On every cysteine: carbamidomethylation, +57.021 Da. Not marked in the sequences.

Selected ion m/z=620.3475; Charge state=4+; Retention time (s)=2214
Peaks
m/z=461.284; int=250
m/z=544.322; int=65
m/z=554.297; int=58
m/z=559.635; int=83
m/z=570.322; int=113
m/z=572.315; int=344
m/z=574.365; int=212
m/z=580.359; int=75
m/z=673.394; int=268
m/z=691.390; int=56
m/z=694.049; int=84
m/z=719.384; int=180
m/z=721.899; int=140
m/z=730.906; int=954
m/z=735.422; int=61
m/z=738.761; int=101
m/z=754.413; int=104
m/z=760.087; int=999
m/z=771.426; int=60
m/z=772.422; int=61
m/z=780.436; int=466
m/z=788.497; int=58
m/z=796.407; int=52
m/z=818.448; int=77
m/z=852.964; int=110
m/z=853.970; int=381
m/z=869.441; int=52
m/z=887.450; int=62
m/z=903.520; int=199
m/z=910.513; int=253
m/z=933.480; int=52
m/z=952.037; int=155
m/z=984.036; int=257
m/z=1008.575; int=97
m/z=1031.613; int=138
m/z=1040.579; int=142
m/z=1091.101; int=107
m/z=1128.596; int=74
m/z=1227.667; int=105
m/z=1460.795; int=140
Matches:
* SIPTIM[Oxidation]IFVN[Deamidated]GEKKDTIIGAVSK, probability 99%
Molecular formula: C111H188N26O35S
Monoisotopic mass: 2477.3451 Da
Bonds covered: 14 of 22
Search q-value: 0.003
Fragment ions: 572.315 -> int. PTIM[Oxidation]I | 574.365 -> y6 | 580.359 -> y11(2+) | 673.394 -> y13(2+) | 694.049 -> y19(3+) | 719.384 -> int. PTIM[Oxidation]IF | 721.899 -> y14-H2O(2+) | 730.906 -> y14(2+) | 754.413 -> b7-H2O | 760.087 -> y21(3+) | 771.426 -> y15-H2O(2+) | 772.422 -> b7 | 780.436 -> y15(2+) | 788.497 -> y8 | 853.970 -> y16(2+) | 887.450 -> b16-H2O(2+) | 903.520 -> y9 | 910.513 -> y17(2+) | 952.037 -> y18-CH4SO(2+) | 984.036 -> y18(2+) | 1008.575 -> y19-CH4SO(2+) | 1031.613 -> y10 | 1040.579 -> y19(2+) | 1091.101 -> y20(2+) | 1460.795 -> y14

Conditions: The sample under study is from Arabidopsis thaliana. The digesting enzyme was trypsin. Mass spectrometer used: Q Exactive.